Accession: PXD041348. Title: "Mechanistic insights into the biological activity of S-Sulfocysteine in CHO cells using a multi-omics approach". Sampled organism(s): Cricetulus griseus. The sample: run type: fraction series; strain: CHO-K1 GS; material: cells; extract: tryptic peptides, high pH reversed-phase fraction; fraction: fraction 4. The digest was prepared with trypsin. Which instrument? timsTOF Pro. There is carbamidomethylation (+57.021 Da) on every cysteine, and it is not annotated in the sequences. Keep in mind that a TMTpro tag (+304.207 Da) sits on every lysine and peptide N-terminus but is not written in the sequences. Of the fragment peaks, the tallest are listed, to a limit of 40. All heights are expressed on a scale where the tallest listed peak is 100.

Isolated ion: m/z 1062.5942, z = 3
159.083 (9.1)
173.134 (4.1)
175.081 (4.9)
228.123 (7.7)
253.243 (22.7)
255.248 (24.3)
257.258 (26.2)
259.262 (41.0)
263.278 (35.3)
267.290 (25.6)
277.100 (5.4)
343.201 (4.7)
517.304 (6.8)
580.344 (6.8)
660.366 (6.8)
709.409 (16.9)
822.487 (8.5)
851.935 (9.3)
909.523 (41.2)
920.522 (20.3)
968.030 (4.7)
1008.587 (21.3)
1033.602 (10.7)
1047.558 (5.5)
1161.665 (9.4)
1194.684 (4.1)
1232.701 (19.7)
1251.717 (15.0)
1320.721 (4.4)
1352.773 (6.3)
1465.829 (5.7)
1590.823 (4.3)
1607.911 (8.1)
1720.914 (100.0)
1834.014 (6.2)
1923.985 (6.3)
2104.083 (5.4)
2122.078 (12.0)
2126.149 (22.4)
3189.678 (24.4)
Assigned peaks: y3 (709.409) | y4 (822.487) | y5 (909.523) | y6 (1008.587) | y8 (1194.684) | y9 (1251.717) | y10 (1352.773) | y11 (1465.829) | b6 (920.522) | b7 (1033.602) | b8 (1161.665) | b9 (1232.701) | b14 (1720.914) | b15 (1834.014) | b13-NH3 (1590.823) | int GSVV (343.201)
Plausible peptides:
1. VVCSGLLQASSSNLITGSVVSIEEK	near certain, 99%
Monoisotopic mass: 3184.7510 Da
Precursor error: +3.1 ppm
Explained intensity: 47%
Protein's organism: Cricetulus griseus
Residues the ladder does not order: V1-L6, S10-L14, S18-V19, E23-K25